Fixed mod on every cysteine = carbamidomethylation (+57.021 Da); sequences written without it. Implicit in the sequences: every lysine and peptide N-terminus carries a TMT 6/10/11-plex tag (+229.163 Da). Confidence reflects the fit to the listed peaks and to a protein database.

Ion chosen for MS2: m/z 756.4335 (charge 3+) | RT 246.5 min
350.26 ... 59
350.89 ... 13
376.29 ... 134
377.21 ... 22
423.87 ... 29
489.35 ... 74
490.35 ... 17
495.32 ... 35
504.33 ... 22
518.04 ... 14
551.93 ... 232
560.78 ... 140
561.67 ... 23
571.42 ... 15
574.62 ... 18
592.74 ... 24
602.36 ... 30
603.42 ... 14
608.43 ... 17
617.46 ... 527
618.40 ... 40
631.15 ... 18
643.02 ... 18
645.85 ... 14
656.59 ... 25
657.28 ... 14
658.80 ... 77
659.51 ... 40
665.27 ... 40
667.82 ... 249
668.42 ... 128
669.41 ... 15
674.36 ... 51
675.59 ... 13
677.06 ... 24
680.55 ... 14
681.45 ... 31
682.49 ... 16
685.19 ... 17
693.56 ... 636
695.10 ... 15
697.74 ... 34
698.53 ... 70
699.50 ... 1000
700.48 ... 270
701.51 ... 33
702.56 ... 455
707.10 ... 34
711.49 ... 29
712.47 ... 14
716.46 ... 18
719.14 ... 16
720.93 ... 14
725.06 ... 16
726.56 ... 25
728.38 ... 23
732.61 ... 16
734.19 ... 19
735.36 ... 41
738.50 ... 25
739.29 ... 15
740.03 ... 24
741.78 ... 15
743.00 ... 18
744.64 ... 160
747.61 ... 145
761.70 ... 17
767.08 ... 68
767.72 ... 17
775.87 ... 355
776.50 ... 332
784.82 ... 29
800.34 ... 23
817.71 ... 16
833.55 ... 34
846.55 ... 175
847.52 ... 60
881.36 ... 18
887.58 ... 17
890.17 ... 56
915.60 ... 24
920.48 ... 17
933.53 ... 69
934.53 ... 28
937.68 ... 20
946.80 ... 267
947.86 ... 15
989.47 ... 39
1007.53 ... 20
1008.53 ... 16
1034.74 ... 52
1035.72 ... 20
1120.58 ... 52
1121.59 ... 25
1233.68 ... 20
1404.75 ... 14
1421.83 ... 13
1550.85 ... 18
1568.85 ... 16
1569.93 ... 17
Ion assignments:
* 350.26 = y4(2+)
* 376.29 = y1
* 377.21 = y1 M+1
* 423.87 = y5(2+)
* 489.35 = y2
* 490.35 = y2 M+1
* 551.93 = b8-H2O(2+)
* 560.78 = b8(2+)
* 602.36 = y3
* 603.42 = y3 M+1
* 617.46 = b9(2+)
* 667.82 = b10(2+)
* 674.36 = y10(2+)
* 681.45 = y4-H2O
* 682.49 = y4-H2O M+1
* 699.50 = y4
* 700.48 = y4 M+1
* 702.56 = b11-H2O(2+)
* 711.49 = b11(2+)
* 775.87 = b12-H2O(2+)
* 784.82 = b12(2+)
* 833.55 = b13(2+)
* 846.55 = y5
* 847.52 = y5 M+1
* 890.17 = b14(2+)
* 915.60 = y6-H2O
* 933.53 = y6
* 934.53 = y6 M+1
* 946.80 = b15(2+)
* 989.47 = b7-H2O
* 1007.53 = b7
* 1008.53 = b7 M+1
* 1034.74 = y7
* 1035.72 = y7 M+1
* 1120.58 = b8
* 1121.59 = b8 M+1
* 1233.68 = b9
* 1568.85 = b12
* 1569.93 = b12 M+1
Peptide: VEEFDASLLTSFPLLK
Posterior probability: 99%
Runners-up: n/a
Molecular formula: C101[13C]8H173N19[15N]2O30
Calculated mass: 2266.2866 Da
Precursor mass error: -3.5 ppm
Matched intensity: 64%
Cleavages seen: 10 of 15
Observed mass: 2266.279 Da
Cleavage: one end was not made by the enzyme
Residues the ladder does not order: V1-A6

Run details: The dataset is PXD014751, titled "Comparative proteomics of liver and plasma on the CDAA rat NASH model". The sample was taken from Rattus norvegicus. Conditions of this sample: strain: Han Wistar (RjHan:WI); time: 12 weeks on diet; diet: CDAA and CSAA animals mixed in one TMT plex. Protease for the digest: trypsin. Which instrument and fragmentation? Orbitrap Fusion Lumos and CID. Fragment m/z values are accurate only to about 0.5.